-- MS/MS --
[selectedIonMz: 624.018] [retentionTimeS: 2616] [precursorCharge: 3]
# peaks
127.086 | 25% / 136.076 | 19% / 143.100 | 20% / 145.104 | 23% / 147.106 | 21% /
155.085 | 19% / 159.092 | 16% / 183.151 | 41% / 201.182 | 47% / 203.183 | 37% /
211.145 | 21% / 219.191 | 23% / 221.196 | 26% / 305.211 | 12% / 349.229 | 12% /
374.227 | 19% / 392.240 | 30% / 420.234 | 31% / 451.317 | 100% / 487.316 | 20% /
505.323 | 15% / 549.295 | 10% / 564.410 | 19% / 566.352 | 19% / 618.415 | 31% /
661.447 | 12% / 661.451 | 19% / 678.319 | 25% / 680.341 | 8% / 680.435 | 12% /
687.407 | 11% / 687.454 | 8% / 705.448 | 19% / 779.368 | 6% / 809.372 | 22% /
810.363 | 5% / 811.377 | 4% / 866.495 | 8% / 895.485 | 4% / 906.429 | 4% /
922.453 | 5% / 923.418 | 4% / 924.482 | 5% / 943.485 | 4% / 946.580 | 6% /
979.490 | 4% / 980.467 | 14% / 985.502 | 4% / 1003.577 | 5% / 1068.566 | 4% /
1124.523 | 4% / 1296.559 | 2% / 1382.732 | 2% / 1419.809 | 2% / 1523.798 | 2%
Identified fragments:
451.317	y1
618.415	b3
392.240	b1
487.316	b2-H2O
661.451	y3
564.410	y2
705.448	b4
505.323	b2
305.211	cleaved tag
1003.577	b8
1068.566	y8
Possible identities:
  (itraq8)-SILSPGGSC(mmts)GPIK(itraq8) 0.99
Chemical formula: C67[13C]14H140N20[15N]2O23S2
Matched intensity: 31%
Backbone bonds with an ion: 9 of 12
Source protein: General transcription factor II-I (GTF2I, P78347)
Protein positions: 207-219
Neutral mass: 1869.032 Da

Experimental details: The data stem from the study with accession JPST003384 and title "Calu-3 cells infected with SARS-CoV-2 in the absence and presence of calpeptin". The sample is from Homo sapiens. Sample conditions: strain: Calu-3; material: cells. Proteins were proteolysed with trypsin. The mass spectrometer used for acquisition was TripleTOF 5600.